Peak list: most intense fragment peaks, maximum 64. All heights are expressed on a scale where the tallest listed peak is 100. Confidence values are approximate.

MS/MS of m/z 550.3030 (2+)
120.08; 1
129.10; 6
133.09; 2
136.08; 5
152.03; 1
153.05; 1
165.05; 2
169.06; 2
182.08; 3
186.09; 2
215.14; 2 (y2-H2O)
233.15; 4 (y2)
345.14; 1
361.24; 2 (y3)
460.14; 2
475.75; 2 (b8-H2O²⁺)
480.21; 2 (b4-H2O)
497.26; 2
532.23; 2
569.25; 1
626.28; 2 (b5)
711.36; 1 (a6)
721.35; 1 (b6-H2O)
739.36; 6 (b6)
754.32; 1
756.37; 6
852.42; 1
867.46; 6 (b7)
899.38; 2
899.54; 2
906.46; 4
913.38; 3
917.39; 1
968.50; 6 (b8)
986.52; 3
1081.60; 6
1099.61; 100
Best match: [Gln->pyro-Glu]-QEKEQIKTL (prob. 99%)
Modified residues: cyclisation to pyroglutamate on the N-terminus | Precursor error: -0.6 ppm | Intensity explained: 17% | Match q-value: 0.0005 | From protein: Keratin, type II cytoskeletal 8 (KRT8, P05787) | Precursor neutral mass: 1098.591 Da

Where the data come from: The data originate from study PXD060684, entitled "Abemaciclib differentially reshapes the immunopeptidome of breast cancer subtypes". Source species: Homo sapiens. Sample details: strain: CAMA-1; material: cell line; health: breast adenocarcinoma (HR+); treatment: abemaciclib. Protease: none. MS instrument: LTQ FT.